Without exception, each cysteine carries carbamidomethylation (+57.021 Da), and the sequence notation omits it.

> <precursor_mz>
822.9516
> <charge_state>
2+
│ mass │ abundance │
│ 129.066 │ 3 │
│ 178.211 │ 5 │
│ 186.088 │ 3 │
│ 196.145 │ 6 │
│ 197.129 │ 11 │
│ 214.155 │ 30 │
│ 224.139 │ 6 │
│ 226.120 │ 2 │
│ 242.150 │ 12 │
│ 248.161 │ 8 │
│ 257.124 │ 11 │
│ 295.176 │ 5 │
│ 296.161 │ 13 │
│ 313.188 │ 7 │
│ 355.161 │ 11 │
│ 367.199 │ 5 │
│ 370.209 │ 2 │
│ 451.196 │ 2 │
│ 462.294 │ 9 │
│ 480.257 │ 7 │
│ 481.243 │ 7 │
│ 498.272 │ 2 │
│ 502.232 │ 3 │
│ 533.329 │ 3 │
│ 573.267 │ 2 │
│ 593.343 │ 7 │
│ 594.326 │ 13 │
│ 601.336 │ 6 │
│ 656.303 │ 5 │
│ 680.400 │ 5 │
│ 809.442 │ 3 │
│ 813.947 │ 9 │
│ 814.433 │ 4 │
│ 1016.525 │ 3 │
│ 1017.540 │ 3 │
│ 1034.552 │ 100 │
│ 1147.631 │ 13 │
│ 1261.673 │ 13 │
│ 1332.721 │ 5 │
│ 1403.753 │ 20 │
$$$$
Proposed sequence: QIAANLPQEFATLTK
Posterior probability: 0.99
Mods: none; Calculated mass: 1643.8883 Da; Bonds covered: 10 of 14; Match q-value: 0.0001; Measured neutral mass: 1643.889 Da; Residues the ladder does not order: Q1-I2, P7-Q8, T12-L13, T14-K15
Interpreted peaks: 186.088: int(AN) | 214.155: a2 | 224.139: b2-H2O | 226.120: int(PQ) | 242.150: b2 | 248.161: y2 | 257.124: int(AAN) | 295.176: b3-H2O | 296.161: b3-NH3 | 313.188: b3 | 355.161: int(PQE) | 367.199: b4-NH3 | 370.209: int(IAAN) | 462.294: y4 | 480.257: b5-H2O | 481.243: b5-NH3 | 498.272: b5 | 502.232: int(PQEF) | 533.329: y5 | 573.267: int(PQEFA) | 593.343: b6-H2O | 594.326: b6-NH3 | 680.400: y6 | 809.442: y7 | 813.947: parent-H2O 2+ | 814.433: parent-NH3 2+ | 1017.540: y9-NH3 | 1034.552: y9 | 1147.631: y10 | 1261.673: y11 | 1332.721: y12 | 1403.753: y13

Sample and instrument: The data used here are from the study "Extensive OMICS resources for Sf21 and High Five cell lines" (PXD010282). Organisms in this study: Spodoptera frugiperda and Trichoplusia ni. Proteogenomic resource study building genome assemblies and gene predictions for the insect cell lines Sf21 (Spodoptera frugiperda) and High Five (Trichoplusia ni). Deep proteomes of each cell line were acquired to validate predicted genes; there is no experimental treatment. The sample: strain: High Five; material: cells; extract: tryptic peptides, high pH reversed-phase prefractionated; method: MaxQuant Andromeda peak list, HCD FTMS. The protein sample was treated with trypsin for digestion. The software merged each recognised isotope cluster into one peak at charge 1.